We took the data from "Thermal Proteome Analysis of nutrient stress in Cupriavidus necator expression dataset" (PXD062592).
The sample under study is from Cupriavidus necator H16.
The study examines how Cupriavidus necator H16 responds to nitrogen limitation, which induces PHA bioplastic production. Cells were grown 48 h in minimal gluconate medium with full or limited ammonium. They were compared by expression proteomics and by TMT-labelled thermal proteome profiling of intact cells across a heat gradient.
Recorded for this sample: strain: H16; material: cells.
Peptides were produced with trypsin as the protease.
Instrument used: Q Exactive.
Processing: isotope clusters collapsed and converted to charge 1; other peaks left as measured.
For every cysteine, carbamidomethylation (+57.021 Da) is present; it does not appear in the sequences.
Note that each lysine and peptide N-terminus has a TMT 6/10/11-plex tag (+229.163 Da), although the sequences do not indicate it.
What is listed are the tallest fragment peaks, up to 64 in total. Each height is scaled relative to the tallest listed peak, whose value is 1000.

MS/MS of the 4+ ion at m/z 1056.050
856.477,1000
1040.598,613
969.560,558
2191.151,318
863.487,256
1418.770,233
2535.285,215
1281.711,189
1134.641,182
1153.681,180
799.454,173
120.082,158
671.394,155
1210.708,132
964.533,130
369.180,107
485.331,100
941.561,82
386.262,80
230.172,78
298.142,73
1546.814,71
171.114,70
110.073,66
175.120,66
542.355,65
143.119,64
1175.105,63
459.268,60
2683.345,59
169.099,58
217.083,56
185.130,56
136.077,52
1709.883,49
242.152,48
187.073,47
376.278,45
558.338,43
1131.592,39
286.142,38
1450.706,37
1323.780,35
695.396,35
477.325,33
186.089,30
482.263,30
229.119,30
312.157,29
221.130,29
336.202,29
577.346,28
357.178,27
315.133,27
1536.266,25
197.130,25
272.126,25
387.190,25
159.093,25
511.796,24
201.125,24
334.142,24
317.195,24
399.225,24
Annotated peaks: {"y1 +R": 175.120, "y3 +AA": 317.195, "y5 +AA": 459.268, "y6 +V": 558.338, "y7 +H": 695.396, "y9 +PA": 863.487, "y10 +T": 964.533, "y12 +GL": 1134.641, "y13 +F": 1281.711, "y14 +H": 1418.770, "y15 +Q": 1546.814, "y16 +Y": 1709.883, "y21": 2191.151, "y22(2+) +A": 1131.592, "y23(2+) +S": 1175.105, "y25 +GE": 2535.285, "b2 +GV": 386.262, "b3 +V": 485.331, "b4 +G": 542.355, "b5 +E": 671.394, "b6 +Q": 799.454, "b7 +G": 856.477, "b8 +L": 969.560, "b9 +A": 1040.598, "b10 +L": 1153.681, "b11 +G": 1210.708, "b12 +I": 1323.780, "a8": 941.561, "internal GL-CO": 143.119, "internal AP": 169.099, "internal GL": 171.114, "internal LA": 185.130, "internal QG": 186.089, "internal GE": 187.073, "internal ID-CO": 201.125, "internal DT": 217.083, "internal ID": 229.119, "internal GLA": 242.152, "internal AEA": 272.126, "internal VGE": 286.142, "internal PAE": 298.142, "internal GEQ": 315.133, "internal FGE": 334.142, "internal APAE": 369.180, "internal GIDT": 387.190, "internal LGID": 399.225, "internal PAEAL": 482.263, "immonium H": 110.073, "immonium F": 120.082, "immonium Y": 136.077, "tag ion": 230.172}
Peptide call: GVVGEQGLALGIDTFGESAPAEALYQHFGLTPAHVAAAAR
Conf.: 0.99
Other possibilities: none found
Share of listed intensity explained: 94%; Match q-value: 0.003; Taxon: Cupriavidus necator; Measured neutral mass: 4220.171 Da